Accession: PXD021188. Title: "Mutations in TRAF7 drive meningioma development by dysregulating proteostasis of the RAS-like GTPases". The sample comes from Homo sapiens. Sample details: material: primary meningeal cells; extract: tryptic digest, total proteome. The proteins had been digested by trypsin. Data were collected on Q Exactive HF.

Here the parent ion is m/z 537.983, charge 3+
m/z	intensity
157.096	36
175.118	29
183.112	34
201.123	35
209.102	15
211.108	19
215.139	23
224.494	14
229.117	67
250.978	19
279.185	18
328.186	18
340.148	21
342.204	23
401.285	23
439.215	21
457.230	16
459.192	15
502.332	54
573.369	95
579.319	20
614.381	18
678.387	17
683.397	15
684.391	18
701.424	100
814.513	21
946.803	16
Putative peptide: EVEVVEIIQATIIR (confidence 0.99)
Chemical formula: C72H126N18O23
Bonds covered: 8 of 13
Source protein: Major vault protein (MVP, Q14764)
Neutral mass: 1610.927 Da
Matched peaks:
157.096	36	unknown
175.118	29	y1
183.112	34	unknown
201.123	35	a2
209.102	15	unknown
211.108	19	b2-H2O
215.139	23	internal-TI
224.494	14	unknown
229.117	67	b2
250.978	19	unknown
279.185	18	unknown
328.186	18	internal-VEV
340.148	21	b3-H2O
342.204	23	internal-VEI
401.285	23	y3
439.215	21	b4-H2O
457.230	16	b4
459.192	15	unknown
502.332	54	y4
573.369	95	y5
579.319	20	unknown
614.381	18	unknown
678.387	17	unknown
683.397	15	unknown
684.391	18	unknown
701.424	100	y6
814.513	21	y7
946.803	16	unknown